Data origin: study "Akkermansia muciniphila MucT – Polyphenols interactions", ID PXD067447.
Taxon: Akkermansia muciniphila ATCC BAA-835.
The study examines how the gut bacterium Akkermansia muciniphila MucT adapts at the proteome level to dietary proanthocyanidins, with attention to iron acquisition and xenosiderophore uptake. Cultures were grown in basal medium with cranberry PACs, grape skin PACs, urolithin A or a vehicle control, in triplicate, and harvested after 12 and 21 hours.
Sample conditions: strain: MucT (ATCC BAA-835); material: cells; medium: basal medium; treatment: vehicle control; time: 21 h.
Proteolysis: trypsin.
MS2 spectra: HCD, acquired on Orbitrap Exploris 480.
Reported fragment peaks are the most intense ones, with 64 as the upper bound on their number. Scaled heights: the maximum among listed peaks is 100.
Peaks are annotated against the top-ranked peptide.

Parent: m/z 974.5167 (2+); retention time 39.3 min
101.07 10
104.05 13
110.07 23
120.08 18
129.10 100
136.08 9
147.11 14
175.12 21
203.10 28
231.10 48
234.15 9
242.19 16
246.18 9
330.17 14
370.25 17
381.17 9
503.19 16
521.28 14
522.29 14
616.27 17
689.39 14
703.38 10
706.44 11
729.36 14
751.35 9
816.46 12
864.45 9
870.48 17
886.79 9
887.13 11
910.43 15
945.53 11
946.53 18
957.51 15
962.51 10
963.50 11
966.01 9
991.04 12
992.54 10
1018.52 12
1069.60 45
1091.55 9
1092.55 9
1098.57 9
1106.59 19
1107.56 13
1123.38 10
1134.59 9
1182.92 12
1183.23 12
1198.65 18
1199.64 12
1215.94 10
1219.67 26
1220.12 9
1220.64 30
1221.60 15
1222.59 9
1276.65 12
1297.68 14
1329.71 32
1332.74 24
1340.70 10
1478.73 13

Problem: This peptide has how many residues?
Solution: It has 17 residues.

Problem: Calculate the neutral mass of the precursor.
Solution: 1947.019 Da, from (m/z − 1.00728) × 2.

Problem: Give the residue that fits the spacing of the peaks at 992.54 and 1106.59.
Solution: The distance between the peaks is 114.05, which fits the residue mass of asparagine (N), 114.04.

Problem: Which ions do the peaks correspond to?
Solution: 129.10 -> y(1)-H2O, 1219.67 -> y(10), 1332.74 -> y(11), 1106.59 -> y(9), 120.08 -> immonium F, 616.27 -> b(6), 503.19 -> b(5), 147.11 -> y(1), 522.29 -> y(4), 729.36 -> b(7), 104.05 -> immonium M, 992.54 -> y(8), 101.07 -> immonium Q, 751.35 -> y(6), 246.18 -> y(2), 966.01 -> prec-NH3²⁺, 864.45 -> y(7)

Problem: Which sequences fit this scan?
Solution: GDMQALLLNKINDEFVK (prob. 0.99)

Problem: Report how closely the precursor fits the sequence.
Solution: The m/z should be 974.5141 in theory, so the error is +2.7 ppm.